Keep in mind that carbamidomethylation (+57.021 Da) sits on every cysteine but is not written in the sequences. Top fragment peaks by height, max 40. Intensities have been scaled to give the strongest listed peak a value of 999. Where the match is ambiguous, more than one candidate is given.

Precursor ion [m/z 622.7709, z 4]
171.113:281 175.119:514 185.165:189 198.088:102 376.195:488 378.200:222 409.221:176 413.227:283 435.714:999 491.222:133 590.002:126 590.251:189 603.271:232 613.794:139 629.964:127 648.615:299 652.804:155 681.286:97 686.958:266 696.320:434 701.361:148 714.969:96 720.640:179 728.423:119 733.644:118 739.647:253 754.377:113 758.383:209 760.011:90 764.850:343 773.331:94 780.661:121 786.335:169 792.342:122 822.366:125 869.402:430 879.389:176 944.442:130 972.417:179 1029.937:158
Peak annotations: 175.119 y1 +R, 413.227 y3 +TH, 378.200 y6++ +RAD, 435.714 y7++ +D, 603.271 y10++ +YGD, 652.804 y11++ +V, 696.320 y12++ +S, 764.850 y13++ +H, 822.366 y14++ +D, 879.389 y15++ +N, 972.417 y17++ +GE, 648.615 y17+++, 1029.937 y18++ +D, 686.958 y18+++, 720.640 y19+++ +T, 739.647 y20+++ +G, 773.331 y21+++ +T, 792.342 y22+++ +G, 171.113 b2 +LG
First choice: LGTGTDGENDHSVYGDDRADTHR
Certainty: fairly high
Alternatives: none in contention
PTMs: none
Chemical formula: C99H150N34O42
Calculated mass: 2487.0647 Da
Error: -4.1 ppm
Intensity explained: 60%
Protein: Hemolymph protein (Q05432)
Taxon: Bombyx mori
Measured neutral mass: 2487.054 Da

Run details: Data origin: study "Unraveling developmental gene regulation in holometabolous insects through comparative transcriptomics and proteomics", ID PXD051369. Taxon: Bombyx mori. Proteins were subjected to digestion with trypsin. Instrument: Orbitrap Exploris 480, HCD.